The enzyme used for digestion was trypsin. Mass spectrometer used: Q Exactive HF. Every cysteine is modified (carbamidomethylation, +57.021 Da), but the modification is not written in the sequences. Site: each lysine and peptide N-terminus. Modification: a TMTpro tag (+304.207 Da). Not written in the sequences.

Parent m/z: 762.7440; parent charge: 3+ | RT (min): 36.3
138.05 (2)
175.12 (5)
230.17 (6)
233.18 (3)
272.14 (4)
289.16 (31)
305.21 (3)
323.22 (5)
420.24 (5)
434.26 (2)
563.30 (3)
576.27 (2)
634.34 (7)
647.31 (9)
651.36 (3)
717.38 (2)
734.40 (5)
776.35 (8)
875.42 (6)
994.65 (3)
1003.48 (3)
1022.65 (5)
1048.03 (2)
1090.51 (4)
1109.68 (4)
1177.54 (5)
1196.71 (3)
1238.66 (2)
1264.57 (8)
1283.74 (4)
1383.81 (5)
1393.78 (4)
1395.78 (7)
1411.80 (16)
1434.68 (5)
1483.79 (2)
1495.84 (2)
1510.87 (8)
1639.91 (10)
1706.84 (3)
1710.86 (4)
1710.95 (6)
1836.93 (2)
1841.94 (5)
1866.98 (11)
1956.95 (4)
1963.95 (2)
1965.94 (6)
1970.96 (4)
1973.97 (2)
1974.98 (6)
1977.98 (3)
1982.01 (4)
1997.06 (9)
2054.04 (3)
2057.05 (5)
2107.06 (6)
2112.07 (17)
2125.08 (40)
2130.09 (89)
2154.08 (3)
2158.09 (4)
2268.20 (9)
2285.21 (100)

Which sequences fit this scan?
DKGLSSSQVEATADNR
Confidence: 99%

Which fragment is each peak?
y2 = 289.16; b8 = 1411.80; y15 = 1866.98; b10 = 1639.91; y6 = 647.31; b9 = 1510.87; y12 = 1264.57; y7 = 776.35; y8 = 875.42; b11 = 1710.95; b1 = 420.24; y11 = 1177.54; b4 = 1022.65; a8 = 1383.81; y14 = 1434.68; y1 = 175.12; b8-H2O = 1393.78; y10 = 1090.51; b7 = 1283.74; b5 = 1109.68; y2-NH3 = 272.14; b6 = 1196.71; whole tag = 305.21; y9 = 1003.48; a4 = 994.65; y5 = 576.27; b15-NH3++ = 1048.03

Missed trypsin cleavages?
1, C-terminal to K2.

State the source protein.
Armadillo repeat containing, X-linked 4 (Armcx4, A0A8I5ZMH4), residues 898 to 913.

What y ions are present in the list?
y1, y2, y5, y6, y7, y8, y9, y10, y11, y12, y14 and y15.